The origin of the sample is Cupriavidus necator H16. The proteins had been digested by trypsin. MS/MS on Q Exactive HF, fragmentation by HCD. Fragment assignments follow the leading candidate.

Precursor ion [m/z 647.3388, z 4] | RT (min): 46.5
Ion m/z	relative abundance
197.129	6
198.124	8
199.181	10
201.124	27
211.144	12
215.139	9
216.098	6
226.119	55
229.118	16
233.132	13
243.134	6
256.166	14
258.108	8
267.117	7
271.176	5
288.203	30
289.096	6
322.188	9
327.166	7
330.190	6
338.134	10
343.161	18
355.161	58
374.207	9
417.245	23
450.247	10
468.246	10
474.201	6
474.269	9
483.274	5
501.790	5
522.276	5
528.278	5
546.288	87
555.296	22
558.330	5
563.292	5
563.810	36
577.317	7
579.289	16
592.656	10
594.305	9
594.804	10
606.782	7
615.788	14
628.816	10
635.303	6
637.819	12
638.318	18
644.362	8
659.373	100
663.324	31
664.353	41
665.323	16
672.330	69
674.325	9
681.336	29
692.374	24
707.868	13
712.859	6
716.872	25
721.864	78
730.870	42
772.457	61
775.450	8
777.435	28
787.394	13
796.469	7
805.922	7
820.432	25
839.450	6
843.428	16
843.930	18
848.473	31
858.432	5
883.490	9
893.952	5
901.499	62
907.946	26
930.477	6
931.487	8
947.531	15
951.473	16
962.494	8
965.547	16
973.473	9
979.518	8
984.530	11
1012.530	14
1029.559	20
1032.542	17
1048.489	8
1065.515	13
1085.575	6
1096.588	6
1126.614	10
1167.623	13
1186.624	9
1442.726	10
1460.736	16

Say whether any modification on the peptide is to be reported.
Negative.

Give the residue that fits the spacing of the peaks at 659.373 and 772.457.
The separation is 113.084, consistent with leucine or isoleucine (L/I) at residue mass 113.084.

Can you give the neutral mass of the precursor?
The value is 2585.326 Da, the product of (m/z − 1.00728) and 4.

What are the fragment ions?
197.129 = VP internal, 198.124 = PQ-CO internal, 211.144 = b2, 215.139 = EL-CO internal, 216.098 = NT internal, 226.119 = PQ internal, 243.134 = EL internal, 258.108 = QE internal, 271.176 = y2-NH3, 288.203 = y2, 330.190 = y5²⁺, 355.161 = PQE internal, 417.245 = y3, 468.246 = PQEL internal, 522.276 = b9²⁺, 528.278 = y4-H2O, 546.288 = y4, 555.296 = y9-NH3²⁺, 563.292 = b5, 563.810 = y9²⁺, 594.305 = b11²⁺, 594.804 = y21⁴⁺, 628.816 = b12-H2O²⁺, 637.819 = b12²⁺, 638.318 = b12²⁺ 13C, 659.373 = y5, 672.330 = b13-H2O²⁺, 681.336 = b13²⁺, 721.864 = b14-H2O²⁺, 730.870 = b14²⁺, 772.457 = y6, 775.450 = b7, 843.428 = b16²⁺, 843.930 = b16²⁺ 13C, 883.490 = y7-H2O, 901.499 = y7, 907.946 = b17²⁺, 1012.530 = y18²⁺, 1029.559 = y8, 1126.614 = y9, 1442.726 = b14-H2O, 1460.736 = b14

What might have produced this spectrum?
IPNTHLVMHGSSSVPQELLEEIR
Est. probability: 0.99